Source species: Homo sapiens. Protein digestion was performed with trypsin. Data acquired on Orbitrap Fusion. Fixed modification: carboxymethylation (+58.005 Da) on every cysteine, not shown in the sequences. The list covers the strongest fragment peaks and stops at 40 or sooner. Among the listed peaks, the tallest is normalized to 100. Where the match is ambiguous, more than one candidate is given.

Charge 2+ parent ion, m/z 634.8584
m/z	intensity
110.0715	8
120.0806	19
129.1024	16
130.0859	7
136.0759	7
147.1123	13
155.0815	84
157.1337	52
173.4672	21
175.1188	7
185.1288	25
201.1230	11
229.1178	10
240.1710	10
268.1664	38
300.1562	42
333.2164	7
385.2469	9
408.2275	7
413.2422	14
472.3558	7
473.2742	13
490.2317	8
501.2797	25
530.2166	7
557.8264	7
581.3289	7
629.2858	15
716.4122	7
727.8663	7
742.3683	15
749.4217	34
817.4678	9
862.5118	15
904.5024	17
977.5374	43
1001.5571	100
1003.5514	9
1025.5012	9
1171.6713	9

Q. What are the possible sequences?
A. PGLPSTEDVILK (0.99)

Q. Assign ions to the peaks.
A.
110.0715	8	unknown
120.0806	19	unknown
129.1024	16	y1-H2O
130.0859	7	y1-NH3
136.0759	7	unknown
147.1123	13	y1
155.0815	84	b2
157.1337	52	unknown
173.4672	21	unknown
175.1188	7	unknown
185.1288	25	unknown
201.1230	11	unknown
229.1178	10	unknown
240.1710	10	a3
268.1664	38	b3
300.1562	42	unknown
333.2164	7	unknown
385.2469	9	unknown
408.2275	7	unknown
413.2422	14	unknown
472.3558	7	y4
473.2742	13	unknown
490.2317	8	unknown
501.2797	25	y9(2+)
530.2166	7	unknown
557.8264	7	y10(2+)
581.3289	7	unknown
629.2858	15	unknown
716.4122	7	y6
727.8663	7	unknown
742.3683	15	unknown
749.4217	34	unknown
817.4678	9	y7
862.5118	15	unknown
904.5024	17	y8
977.5374	43	unknown
1001.5571	100	y9
1003.5514	9	unknown
1025.5012	9	unknown
1171.6713	9	y11

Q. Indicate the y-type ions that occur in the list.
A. y1, y4, y6, y7, y8, y9, y10 and y11.

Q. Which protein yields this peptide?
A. ARF GTPase-activating protein GIT1 (GIT1, Q9Y2X7), residues 637 to 648.

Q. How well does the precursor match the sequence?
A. Calc. m/z 634.8585, error -0.1 ppm.